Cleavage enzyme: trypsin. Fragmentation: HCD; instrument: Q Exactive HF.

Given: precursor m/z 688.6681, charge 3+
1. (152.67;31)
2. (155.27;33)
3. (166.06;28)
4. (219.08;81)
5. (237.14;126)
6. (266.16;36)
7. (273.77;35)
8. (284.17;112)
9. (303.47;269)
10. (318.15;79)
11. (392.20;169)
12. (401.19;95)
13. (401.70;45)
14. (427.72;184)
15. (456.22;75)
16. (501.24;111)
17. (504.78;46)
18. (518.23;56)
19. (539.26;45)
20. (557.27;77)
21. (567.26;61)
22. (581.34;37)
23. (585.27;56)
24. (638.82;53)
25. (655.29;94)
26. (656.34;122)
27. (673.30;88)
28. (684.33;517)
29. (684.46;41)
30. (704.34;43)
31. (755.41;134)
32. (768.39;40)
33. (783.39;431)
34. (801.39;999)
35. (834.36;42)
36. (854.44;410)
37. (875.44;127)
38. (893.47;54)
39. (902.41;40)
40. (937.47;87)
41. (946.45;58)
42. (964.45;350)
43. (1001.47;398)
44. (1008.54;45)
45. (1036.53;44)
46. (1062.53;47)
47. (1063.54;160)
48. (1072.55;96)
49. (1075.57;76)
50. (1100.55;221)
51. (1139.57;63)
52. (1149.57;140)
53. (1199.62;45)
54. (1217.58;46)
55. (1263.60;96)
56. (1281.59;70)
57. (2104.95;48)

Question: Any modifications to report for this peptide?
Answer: Yes, it carries oxidation on M9.

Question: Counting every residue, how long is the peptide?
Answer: Residue count: 18.

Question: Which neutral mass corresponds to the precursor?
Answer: 2062.982 Da, calculated as (m/z − 1.00728) × 3.

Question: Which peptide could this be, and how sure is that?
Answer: RDEPSVVAM(ox)VYPFTGDHK, confident

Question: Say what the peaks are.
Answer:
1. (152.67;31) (none)
2. (155.27;33) (none)
3. (166.06;28) (none)
4. (219.08;81) (internal AM(ox))
5. (237.14;126) (none)
6. (266.16;36) (y2-H2O)
7. (273.77;35) (none)
8. (284.17;112) (y2)
9. (303.47;269) (none)
10. (318.15;79) (internal VAM(ox))
11. (392.20;169) (b7 2+)
12. (401.19;95) (y7 2+)
13. (401.70;45) (none)
14. (427.72;184) (b8 2+)
15. (456.22;75) (y4)
16. (501.24;111) (b9 2+)
17. (504.78;46) (none)
18. (518.23;56) (internal PFTGD)
19. (539.26;45) (y5-H2O)
20. (557.27;77) (y5)
21. (567.26;61) (b5-H2O)
22. (581.34;37) (none)
23. (585.27;56) (b5)
24. (638.82;53) (none)
25. (655.29;94) (internal PFTGDH)
26. (656.34;122) (a6)
27. (673.30;88) (none)
28. (684.33;517) (b6)
29. (684.46;41) (none)
30. (704.34;43) (y6)
31. (755.41;134) (a7)
32. (768.39;40) (none)
33. (783.39;431) (b7)
34. (801.39;999) (y7)
35. (834.36;42) (none)
36. (854.44;410) (b8)
37. (875.44;127) (none)
38. (893.47;54) (none)
39. (902.41;40) (none)
40. (937.47;87) (b9-CH4SO)
41. (946.45;58) (y8-H2O)
42. (964.45;350) (y8)
43. (1001.47;398) (b9)
44. (1008.54;45) (none)
45. (1036.53;44) (none)
46. (1062.53;47) (none)
47. (1063.54;160) (y9)
48. (1072.55;96) (a10)
49. (1075.57;76) (none)
50. (1100.55;221) (b10)
51. (1139.57;63) (none)
52. (1149.57;140) (none)
53. (1199.62;45) (none)
54. (1217.58;46) (none)
55. (1263.60;96) (b11)
56. (1281.59;70) (y11)
57. (2104.95;48) (none)

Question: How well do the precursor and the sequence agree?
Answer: Referenced to the computed m/z of 688.6667, the error is +2.1 ppm.

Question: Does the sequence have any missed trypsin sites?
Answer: The chain stayed uncut after R1, which makes 1.